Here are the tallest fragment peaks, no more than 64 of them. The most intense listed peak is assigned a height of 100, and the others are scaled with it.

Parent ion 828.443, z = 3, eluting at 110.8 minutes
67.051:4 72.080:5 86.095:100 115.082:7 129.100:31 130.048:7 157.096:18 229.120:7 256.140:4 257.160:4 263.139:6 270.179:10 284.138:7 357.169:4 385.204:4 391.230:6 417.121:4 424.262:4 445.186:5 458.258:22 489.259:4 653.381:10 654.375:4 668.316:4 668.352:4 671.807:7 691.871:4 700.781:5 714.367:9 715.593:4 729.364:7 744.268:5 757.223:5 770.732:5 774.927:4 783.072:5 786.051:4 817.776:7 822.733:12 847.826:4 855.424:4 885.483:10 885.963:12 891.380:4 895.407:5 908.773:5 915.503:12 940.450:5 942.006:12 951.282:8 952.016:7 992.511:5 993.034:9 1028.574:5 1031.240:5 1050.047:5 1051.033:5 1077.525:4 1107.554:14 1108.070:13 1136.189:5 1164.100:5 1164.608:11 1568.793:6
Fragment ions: y2 +PF (263.139); y3 +K (391.230); y7 (915.503); y7²⁺ (458.258); y8 +I (1028.574); y15²⁺ (885.483); y16²⁺ +I (942.006); y18²⁺ +DT (1050.047); y19²⁺ +D (1107.554); y20²⁺ +I (1164.100); b2 +GV (157.096); b3 +I (270.179); b4 +D (385.204); b7 +DTI (714.367); b13²⁺ (671.807); b15 +LI (1568.793); a2 (129.100); int. PW-CO (256.140); int. QK (257.160); int. PW (284.138); int. IDDT (445.186); imm(V) (72.080); imm(L/I) (86.095); y20²⁺+i (1164.608)
Candidate: GVIDDTIGEGTHFLIPWLQKPF
Match confidence: 90%
Also possible: none in contention
Modifications: none
Theoretical neutral mass: 2482.2896 Da
Intensity explained: 58%
Bond coverage: 10 of 21
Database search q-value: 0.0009
Source protein: Prohibitin (L484_017655, W9S8G3)
Protein positions: 49-70
Observed mass: 2482.307 Da
Specificity: one end was not made by the enzyme

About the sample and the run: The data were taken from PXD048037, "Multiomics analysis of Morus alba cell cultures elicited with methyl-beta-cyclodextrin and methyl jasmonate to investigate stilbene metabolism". Organism of origin: Morus alba. Sample conditions: material: suspension culture cells; extract: total protein, phenol extraction, tryptic digest. Enzymatic digestion was performed using trypsin. The instrument was 6550 iFunnel Q-TOF LC/MS, and the fragmentation method was CID.